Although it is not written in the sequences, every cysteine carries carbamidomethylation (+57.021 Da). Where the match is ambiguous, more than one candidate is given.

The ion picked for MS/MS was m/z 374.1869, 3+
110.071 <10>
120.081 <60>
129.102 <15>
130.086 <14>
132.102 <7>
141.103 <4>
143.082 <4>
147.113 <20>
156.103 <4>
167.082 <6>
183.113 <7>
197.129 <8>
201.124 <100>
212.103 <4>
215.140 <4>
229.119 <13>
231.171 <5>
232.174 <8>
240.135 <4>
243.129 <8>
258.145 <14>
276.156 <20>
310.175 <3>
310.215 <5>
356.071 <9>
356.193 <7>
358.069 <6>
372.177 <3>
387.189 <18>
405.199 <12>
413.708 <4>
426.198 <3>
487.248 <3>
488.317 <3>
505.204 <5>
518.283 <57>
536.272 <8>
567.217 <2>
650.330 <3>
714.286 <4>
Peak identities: 110.071 is immonium H, 120.081 is immonium F, 129.102 is y1-H2O, 130.086 is y1-NH3, 147.113 is y1, 356.193 is y6^2+, 405.199 is y7-NH3^2+, 413.708 is y7^2+, 487.248 is y8^2+
Interpretation: FFDHENALK 0.85
PTMs: none; Precursor mass error: +3.5 ppm; Matched intensity: 29%; Cleavages seen: 4 of 8; Residues whose order the peaks leave open: H4-L8

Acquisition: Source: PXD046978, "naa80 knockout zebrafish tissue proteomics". The sample originates from Danio rerio. Experimental condition: material: gut; genotype: wild type. The proteins underwent trypsin digestion. Acquisition: HCD on Orbitrap Exploris 480.